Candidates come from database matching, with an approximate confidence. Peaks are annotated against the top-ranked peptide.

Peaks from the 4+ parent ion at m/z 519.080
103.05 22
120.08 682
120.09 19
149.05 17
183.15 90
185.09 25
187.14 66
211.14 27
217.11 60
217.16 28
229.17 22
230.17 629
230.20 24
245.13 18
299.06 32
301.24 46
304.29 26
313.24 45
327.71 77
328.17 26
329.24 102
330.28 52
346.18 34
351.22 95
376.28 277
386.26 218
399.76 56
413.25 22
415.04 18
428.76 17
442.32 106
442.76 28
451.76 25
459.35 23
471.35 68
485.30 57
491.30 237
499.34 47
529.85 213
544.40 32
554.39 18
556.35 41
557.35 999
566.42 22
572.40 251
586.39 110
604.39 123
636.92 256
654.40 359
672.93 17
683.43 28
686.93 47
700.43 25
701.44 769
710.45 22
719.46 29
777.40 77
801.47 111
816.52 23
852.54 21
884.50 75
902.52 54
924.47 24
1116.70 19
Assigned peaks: [(376.28, "y1"), (491.30, "y2"), (604.39, "y3"), (701.44, "y4"), (351.22, "y4++"), (529.85, "y5++"), (586.39, "y6++"), (636.92, "y7++"), (710.45, "y8++"), (329.24, "b1"), (442.32, "b2"), (557.35, "b3"), (654.40, "b4"), (801.47, "b5"), (902.52, "b6"), (686.93, "b8++"), (683.43, "y4-H2O"), (884.50, "b6-H2O"), (301.24, "a1"), (183.15, "PL-CO internal"), (211.14, "PL internal"), (245.13, "PF internal"), (328.17, "PFT-H2O internal"), (346.18, "PFT internal"), (471.35, "IK[+229.1629] internal"), (554.39, "TIK[+229.1629]-H2O internal"), (572.40, "TIK[+229.1629] internal"), (816.52, "PFTIK[+229.1629] internal"), (120.08, "imm(F)"), (230.17, "intact tag")]
Candidates, best first:
#1 [+229.1629]-VLDPFTIK[+229.1629]PLDK[+229.1629], 99%
Modifications: a TMT 6/10/11-plex tag on the N-terminus, a TMT 6/10/11-plex tag on K8 and a TMT 6/10/11-plex tag on K12 | Elemental formula: C90[13C]12H168N17[15N]3O24 | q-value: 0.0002 | Protein: Transketolase (Tkt, P50137) | Measured neutral mass: 2072.291 Da | Order not fixed by the main ion series: none

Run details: Sample species: Rattus norvegicus. Sample conditions: material: adenohypophysis; multiplexed conditions: negative control and GnRH (gonadorelin) treated. The protein sample was treated with trypsin for digestion. The peptide ions were fragmented by HCD; the mass spectrometer was Q Exactive HF.